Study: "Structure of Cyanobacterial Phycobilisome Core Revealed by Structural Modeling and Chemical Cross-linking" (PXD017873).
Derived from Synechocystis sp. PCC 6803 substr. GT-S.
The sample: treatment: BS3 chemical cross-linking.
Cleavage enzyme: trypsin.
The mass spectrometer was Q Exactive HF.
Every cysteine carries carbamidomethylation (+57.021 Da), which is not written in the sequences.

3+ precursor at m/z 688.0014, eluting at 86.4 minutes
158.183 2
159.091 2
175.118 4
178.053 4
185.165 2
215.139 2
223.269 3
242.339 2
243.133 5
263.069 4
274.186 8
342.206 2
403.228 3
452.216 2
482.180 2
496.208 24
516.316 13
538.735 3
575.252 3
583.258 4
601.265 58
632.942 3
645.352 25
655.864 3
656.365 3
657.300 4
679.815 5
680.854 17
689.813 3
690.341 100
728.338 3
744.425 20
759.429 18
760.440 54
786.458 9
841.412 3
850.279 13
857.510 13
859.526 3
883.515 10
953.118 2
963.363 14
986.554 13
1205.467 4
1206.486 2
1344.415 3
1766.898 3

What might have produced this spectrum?
DM(+15.99)VDDEELLELVELEVR (0.99)

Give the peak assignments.
y1 (175.118); y2 (274.186); y3 (403.228); y4 (516.316); y5 (645.352); y6 (744.425); y7 (857.510); y8 (986.554); b2 (263.069); b7 (850.279); b8 (963.363); b10 (1205.467)

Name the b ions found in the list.
b2, b7, b8 and b10.

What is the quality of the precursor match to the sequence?
With a calculated m/z of 688.0014, the error comes to 0.0 ppm.